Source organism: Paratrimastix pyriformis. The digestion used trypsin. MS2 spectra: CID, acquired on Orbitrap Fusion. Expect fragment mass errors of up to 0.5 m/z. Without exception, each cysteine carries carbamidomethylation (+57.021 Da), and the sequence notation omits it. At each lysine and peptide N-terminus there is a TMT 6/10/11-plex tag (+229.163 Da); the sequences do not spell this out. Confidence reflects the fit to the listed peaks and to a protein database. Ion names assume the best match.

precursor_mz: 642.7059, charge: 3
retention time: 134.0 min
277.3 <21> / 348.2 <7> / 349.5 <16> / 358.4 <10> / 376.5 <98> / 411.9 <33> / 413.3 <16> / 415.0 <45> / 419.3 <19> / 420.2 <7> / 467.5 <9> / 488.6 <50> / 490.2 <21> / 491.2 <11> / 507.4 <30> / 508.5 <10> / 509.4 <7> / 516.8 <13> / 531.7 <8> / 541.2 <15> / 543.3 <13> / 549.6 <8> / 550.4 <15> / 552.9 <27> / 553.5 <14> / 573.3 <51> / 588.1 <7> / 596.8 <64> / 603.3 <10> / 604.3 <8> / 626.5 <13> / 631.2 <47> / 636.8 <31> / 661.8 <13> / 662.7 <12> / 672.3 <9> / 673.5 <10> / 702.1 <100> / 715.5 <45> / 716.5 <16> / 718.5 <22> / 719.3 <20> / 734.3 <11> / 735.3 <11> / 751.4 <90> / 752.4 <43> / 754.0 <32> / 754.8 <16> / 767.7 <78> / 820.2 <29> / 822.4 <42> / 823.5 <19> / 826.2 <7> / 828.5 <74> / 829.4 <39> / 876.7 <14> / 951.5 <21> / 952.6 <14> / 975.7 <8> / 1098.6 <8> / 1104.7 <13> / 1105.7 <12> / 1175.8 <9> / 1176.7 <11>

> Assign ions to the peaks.
376.5: y6^2, 411.9: y7^2, 413.3: y3, 488.6: b7^2, 541.2: y4, 543.3: b3, 552.9: b8^2, 715.5: b5, 716.5: b5 isotope, 734.3: y6-NH3, 751.4: y6, 752.4: y6 isotope, 822.4: y7, 823.5: y7 isotope, 826.2: b13^2, 828.5: b6, 829.4: b6 isotope, 876.7: b14^2, 951.5: y8, 952.6: y8 isotope, 975.7: b7, 1098.6: y9, 1104.7: b8, 1175.8: b9

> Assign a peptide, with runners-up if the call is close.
{"SLITALFEAPLQHTR": "99%"}

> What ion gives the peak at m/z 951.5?
You are looking at y8 at m/z 951.5, which corresponds to the last 8 residues (EAPLQHTR), charge 1+.

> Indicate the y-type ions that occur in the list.
y3, y4, y6, y7, y8 and y9.